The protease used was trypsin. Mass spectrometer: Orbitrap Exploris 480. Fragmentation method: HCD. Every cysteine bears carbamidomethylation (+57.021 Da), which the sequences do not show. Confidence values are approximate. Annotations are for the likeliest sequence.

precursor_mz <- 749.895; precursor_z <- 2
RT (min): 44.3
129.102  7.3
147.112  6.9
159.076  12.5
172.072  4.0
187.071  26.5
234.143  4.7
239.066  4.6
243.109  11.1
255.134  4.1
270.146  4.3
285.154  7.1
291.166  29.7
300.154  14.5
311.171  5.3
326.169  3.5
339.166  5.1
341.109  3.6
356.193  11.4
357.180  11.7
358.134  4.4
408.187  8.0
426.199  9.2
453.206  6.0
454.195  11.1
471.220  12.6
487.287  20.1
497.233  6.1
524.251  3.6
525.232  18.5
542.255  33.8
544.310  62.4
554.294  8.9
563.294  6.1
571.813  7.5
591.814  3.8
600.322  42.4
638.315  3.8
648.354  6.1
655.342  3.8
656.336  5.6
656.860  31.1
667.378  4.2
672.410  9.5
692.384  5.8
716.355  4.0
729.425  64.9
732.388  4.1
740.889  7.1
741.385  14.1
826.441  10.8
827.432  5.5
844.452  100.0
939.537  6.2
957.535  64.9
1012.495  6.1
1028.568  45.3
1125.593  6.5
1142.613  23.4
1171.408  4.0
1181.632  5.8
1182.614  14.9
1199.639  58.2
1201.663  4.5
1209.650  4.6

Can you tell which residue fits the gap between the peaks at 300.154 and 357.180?
The spacing comes out at 57.026. That corresponds to glycine (G), residue mass 57.021.

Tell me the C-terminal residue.
K, that is, lysine.

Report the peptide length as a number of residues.
Its length is 16 residues.

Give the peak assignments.
147.112 is y1 +K; 234.143 is y2 +S; 291.166 is y3 +G; 487.287 is y5 +PV; 544.310 is y6 +G; 672.410 is y7 +K; 729.425 is y8 +G; 844.452 is y9 +D; 957.535 is y10 +I; 1028.568 is y11 +A; 1142.613 is y12 +N; 571.813 is y12++; 1199.639 is y13 +G; 600.322 is y13++; 656.860 is y14++ +L; 692.384 is y15++ +A; 187.071 is b2 +DA; 300.154 is b3 +L; 357.180 is b4 +G; 471.220 is b5 +N; 542.255 is b6 +A; 655.342 is b7 +I; 1012.495 is b11; 129.102 is y1-H2O; 826.441 is y9-H2O; 827.432 is y9-NH3; 1125.593 is y12-NH3; 563.294 is y12-NH3++; 1181.632 is y13-H2O; 1182.614 is y13-NH3; 591.814 is y13-NH3++; 648.354 is y14-NH3++; 339.166 is b4-H2O; 453.206 is b5-H2O; 454.195 is b5-NH3; 524.251 is b6-H2O; 525.232 is b6-NH3; 638.315 is b7-NH3; 159.076 is a2; 740.889 is precursor-H2O++; 741.385 is precursor-NH3++; 172.072 is int. GN; 243.109 is int. GNA; 285.154 is int. LGN; 311.171 is int. GPVG; 356.193 is int. ALGN

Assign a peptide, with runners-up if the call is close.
{"DALGNAIDGKGPVGSK": "confident, 99%"}

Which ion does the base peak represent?
The annotation at m/z 844.452 is y9, which stands for the last 9 residues (DGKGPVGSK), charge 1+.

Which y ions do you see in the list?
y1, y2, y3, y5, y6, y7, y8, y9, y10, y11, y12, y13, y14 and y15.